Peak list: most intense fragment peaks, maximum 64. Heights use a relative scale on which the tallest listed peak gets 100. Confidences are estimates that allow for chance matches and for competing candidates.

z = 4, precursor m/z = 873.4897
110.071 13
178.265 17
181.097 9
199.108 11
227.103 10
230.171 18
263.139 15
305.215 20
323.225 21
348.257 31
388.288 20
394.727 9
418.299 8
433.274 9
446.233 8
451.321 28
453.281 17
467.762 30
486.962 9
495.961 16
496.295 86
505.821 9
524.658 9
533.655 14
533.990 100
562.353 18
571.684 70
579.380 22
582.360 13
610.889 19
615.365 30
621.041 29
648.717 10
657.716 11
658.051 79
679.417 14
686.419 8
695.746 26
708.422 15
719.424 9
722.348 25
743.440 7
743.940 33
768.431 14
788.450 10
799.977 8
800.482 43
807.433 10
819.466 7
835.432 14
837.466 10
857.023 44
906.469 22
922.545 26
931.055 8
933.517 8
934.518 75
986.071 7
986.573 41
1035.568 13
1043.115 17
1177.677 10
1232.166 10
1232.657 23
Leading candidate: (+304.21)-IC(+57.02)K(+304.21)PLHELIMQLLEETPEEK(+304.21)Q 0.99
Mods: a TMTpro tag on the N-terminus, carbamidomethylation on C2, a TMTpro tag on K3 and a TMTpro tag on K20; Molecular formula: C137[13C]21H263N31[15N]6O45S2; Theoretical neutral mass: 3489.9397 Da; Explained intensity: 69%; Bonds covered: 15 of 20; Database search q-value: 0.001; Observed mass: 3489.930 Da; Stretches of unproven order: C2-K3, P4-L5, L13-E15, K20-Q21
Ion assignments: 110.071 -> imm(H) | 181.097 -> internal TP-H2O | 199.108 -> internal TP | 227.103 -> internal PE | 305.215 -> tag ion | 418.299 -> b1 | 453.281 -> b6+++ | 467.762 -> y5++ | 496.295 -> b7+++ | 505.821 -> b3++ | 533.990 -> b8+++ | 562.353 -> y2-NH3 | 571.684 -> b9+++ | 579.380 -> y2 | 610.889 -> b5++ | 615.365 -> b10+++ | 658.051 -> b11+++ | 679.417 -> b6++ | 695.746 -> b12+++ | 708.422 -> y3 | 743.940 -> b7++ | 788.450 -> internal PEEK(+304.21) | 800.482 -> b8++ | 819.466 -> b15+++ | 837.466 -> y4 | 857.023 -> b9++ | 922.545 -> b10++ | 934.518 -> y5 | 986.573 -> b11++ | 1035.568 -> y6 | 1043.115 -> b12++ | 1232.166 -> y18-H2O++ | 1232.657 -> y18-NH3++

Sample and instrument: Material from Mus musculus was analysed. Conditions of this sample: material: heart. Proteolytic enzyme: trypsin. MS instrument: Orbitrap Fusion Lumos | fragmentation: HCD.